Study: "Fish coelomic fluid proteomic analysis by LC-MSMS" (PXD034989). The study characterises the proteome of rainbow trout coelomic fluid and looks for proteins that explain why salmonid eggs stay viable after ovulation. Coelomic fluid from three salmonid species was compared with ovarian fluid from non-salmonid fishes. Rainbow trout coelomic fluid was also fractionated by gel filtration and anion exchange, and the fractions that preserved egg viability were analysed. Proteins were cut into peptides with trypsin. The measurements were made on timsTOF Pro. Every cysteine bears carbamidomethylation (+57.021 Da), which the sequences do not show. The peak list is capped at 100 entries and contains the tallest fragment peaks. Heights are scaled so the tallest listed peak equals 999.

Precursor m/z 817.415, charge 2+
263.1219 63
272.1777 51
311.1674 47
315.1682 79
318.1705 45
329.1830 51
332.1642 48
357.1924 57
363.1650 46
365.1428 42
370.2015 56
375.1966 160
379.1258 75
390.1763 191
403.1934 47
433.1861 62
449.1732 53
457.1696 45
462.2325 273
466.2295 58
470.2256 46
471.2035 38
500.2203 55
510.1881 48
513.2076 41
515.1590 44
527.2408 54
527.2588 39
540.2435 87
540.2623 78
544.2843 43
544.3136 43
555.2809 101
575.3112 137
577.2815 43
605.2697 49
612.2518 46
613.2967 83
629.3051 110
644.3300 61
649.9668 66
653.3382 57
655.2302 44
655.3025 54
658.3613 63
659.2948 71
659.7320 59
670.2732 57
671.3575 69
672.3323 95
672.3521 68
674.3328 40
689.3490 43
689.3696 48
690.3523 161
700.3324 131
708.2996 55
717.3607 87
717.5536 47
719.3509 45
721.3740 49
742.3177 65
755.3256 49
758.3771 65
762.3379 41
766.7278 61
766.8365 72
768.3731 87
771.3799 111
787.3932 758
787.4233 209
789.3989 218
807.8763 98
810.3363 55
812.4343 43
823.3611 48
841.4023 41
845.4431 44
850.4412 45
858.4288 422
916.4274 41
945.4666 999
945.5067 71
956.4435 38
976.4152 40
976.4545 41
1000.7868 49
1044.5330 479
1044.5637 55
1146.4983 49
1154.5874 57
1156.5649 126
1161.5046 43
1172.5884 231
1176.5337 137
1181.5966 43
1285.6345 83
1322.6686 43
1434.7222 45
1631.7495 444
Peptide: TVNFQVSAPDLSNGGK
Certainty: 0.99
Mods: none
Chemical formula: C70H112N20O25
Theoretical neutral mass: 1632.8107 Da
Explained intensity: 44%
Protein match: Zona pellucida sperm-binding protein 3 (si:ch211-67f13.7, A0A8C9X1A7)
Position in protein: 249-264
Residues whose order the peaks leave open: T1-V2, N13-K16
Assignments:
* 945.47 = y10
* 787.39 = y8
* 1044.53 = y11
* 858.43 = y9
* 462.23 = b4
* 1172.59 = b11
* 390.18 = int(NFQ)
* 690.35 = y7
* 375.20 = y4
* 575.31 = y6
* 672.33 = b6-NH3
* 717.36 = y14^2+
* 315.17 = b3
* 671.36 = b6-H2O
* 758.38 = b7-H2O
* 1154.59 = b11-H2O
* 689.37 = b6
* 841.40 = y9-NH3